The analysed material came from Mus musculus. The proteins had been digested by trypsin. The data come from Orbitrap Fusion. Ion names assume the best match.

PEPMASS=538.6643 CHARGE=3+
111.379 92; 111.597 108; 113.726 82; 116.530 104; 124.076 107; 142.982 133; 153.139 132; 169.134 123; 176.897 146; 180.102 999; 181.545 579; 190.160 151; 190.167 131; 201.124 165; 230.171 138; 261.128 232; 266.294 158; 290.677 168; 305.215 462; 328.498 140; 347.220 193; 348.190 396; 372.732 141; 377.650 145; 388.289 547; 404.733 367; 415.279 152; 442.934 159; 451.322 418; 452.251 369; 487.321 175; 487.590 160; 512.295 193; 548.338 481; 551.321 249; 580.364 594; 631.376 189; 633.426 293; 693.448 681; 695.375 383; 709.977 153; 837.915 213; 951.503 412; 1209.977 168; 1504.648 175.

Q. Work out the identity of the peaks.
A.
- 261.13: b2
- 305.22: tag ion
- 347.22: b3^2
- 404.73: b4^2
- 451.32: y1
- 580.36: y2
- 693.45: y3
- 695.38: internal M[+15.9949]K[+304.2071]D

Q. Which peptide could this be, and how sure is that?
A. IM[+15.9949]K[+304.2071]DILEK[+304.2071] - 99%

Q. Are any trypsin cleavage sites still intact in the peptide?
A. missed=1; after K3.

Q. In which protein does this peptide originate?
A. Heat shock protein HSP 90-alpha (Hsp90aa1, P07901), residues 575 to 582.